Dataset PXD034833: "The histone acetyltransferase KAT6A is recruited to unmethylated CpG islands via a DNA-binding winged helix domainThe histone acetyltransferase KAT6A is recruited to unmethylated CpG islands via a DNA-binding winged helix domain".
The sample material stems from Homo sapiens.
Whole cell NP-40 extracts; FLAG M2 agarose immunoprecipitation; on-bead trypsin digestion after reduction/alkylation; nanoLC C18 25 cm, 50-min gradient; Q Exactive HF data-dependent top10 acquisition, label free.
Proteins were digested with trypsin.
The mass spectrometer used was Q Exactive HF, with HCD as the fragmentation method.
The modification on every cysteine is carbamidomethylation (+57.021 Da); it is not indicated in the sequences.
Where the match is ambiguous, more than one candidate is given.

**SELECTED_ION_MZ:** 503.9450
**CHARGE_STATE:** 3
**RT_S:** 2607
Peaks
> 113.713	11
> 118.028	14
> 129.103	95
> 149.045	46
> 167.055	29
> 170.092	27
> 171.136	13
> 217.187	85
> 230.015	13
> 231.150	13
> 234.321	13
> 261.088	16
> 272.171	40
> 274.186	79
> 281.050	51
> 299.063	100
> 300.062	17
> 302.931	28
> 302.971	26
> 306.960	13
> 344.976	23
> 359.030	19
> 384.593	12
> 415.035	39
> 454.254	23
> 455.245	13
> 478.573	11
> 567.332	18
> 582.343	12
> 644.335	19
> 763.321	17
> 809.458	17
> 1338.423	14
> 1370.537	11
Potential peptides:
1) MEIAKQELIAHAR - fairly confident
PTMs: none | Intensity explained: 8% | Cleavages seen: 4 of 12 | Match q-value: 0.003 | Protein's organism: Homo sapiens | Stretches of unproven order: M1-E2, I3-Q6, E7-L8, A10-R13
Peak annotations: b(2) at 261.088, y(4) at 454.254, y(5) at 567.332, y(7) at 809.458